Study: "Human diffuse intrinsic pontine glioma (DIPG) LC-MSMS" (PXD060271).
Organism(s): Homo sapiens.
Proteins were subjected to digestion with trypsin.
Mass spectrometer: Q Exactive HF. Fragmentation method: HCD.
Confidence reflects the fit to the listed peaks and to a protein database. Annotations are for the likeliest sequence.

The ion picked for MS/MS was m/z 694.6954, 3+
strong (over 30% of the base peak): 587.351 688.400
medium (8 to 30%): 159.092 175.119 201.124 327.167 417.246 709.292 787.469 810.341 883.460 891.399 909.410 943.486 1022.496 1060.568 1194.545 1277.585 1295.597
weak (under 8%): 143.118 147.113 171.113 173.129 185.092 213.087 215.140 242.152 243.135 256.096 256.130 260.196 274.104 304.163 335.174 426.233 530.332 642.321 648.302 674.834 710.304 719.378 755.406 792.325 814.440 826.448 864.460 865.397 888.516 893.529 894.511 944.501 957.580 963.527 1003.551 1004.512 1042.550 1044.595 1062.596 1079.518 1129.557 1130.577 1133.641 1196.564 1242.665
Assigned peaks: 143.118 is int. IG-CO, 171.113 is int. IG, 173.129 is int. TV-CO, 175.119 is y1+, 185.092 is a2+, 201.124 is int. TV, 213.087 is b2+, 215.140 is int. LE-CO, 243.135 is int. LE, 256.096 is int. GDT-H2O, 274.104 is int. GDT, 304.163 is y2+, 417.246 is y3+, 530.332 is y4+, 587.351 is y5+, 648.302 is b12++, 688.400 is y6+, 709.292 is b6+, 787.469 is y7+, 792.325 is b7-H2O+, 810.341 is b7+, 888.516 is y8+, 891.399 is b8-H2O+, 909.410 is b8+, 1003.551 is y9+, 1022.496 is b9+, 1042.550 is y10-H2O+, 1060.568 is y10+, 1079.518 is b10+, 1194.545 is b11+, 1277.585 is b12-H2O+, 1295.597 is b12+
Rank 1: [Gln->pyro-Glu]-QTPDFHTVIGDTVTGLLER (confidence 90%)
Calculated mass: 2081.0429 Da; Bond coverage: 14 of 18; Species: Homo sapiens; Residues the ladder does not order: Q1-T2, P3-H6